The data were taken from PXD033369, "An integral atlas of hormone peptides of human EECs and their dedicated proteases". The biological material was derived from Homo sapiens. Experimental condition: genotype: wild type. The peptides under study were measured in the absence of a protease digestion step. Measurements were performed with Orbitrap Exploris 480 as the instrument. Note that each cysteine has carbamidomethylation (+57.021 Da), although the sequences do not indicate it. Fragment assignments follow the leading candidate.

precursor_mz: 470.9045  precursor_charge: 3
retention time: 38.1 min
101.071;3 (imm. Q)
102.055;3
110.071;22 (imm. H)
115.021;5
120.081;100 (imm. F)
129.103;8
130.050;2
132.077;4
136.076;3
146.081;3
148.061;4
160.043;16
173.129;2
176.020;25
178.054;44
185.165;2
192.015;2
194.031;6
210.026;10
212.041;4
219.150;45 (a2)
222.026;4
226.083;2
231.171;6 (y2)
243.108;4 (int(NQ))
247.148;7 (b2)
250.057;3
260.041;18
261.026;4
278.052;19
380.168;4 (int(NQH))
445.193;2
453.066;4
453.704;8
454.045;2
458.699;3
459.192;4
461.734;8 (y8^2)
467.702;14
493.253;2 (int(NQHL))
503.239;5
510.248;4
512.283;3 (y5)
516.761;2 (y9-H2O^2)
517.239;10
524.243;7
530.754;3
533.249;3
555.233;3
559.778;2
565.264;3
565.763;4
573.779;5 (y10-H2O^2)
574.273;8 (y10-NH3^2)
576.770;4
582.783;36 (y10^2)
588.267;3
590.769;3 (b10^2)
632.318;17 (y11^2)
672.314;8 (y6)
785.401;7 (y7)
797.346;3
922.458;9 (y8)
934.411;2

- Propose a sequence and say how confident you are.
  FVNQHLCGSHLV (0.99)